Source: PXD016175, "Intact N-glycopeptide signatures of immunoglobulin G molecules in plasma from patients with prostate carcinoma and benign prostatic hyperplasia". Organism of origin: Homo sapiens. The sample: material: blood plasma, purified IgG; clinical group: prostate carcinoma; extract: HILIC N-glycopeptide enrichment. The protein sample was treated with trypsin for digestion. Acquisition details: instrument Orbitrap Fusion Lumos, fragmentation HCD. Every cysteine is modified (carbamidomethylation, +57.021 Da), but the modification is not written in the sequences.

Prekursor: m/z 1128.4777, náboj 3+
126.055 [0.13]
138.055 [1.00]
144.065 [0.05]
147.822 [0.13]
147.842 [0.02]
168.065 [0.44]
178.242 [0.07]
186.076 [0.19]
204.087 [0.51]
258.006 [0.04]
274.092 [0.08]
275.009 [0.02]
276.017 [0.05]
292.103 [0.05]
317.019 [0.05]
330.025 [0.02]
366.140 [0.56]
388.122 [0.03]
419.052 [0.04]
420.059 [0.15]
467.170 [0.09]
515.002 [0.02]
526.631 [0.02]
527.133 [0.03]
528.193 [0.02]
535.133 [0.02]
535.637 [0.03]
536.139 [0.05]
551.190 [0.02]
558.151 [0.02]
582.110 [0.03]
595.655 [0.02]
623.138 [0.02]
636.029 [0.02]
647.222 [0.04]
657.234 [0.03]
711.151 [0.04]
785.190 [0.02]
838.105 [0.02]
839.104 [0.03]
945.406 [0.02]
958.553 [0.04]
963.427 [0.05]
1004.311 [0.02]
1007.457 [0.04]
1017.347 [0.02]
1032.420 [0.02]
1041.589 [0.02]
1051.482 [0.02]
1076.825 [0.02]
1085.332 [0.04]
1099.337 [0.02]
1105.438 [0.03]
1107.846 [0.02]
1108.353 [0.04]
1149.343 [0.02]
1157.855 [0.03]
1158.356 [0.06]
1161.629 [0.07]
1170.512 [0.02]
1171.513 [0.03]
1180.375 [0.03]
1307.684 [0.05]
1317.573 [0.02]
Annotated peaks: none
Candidate: unknown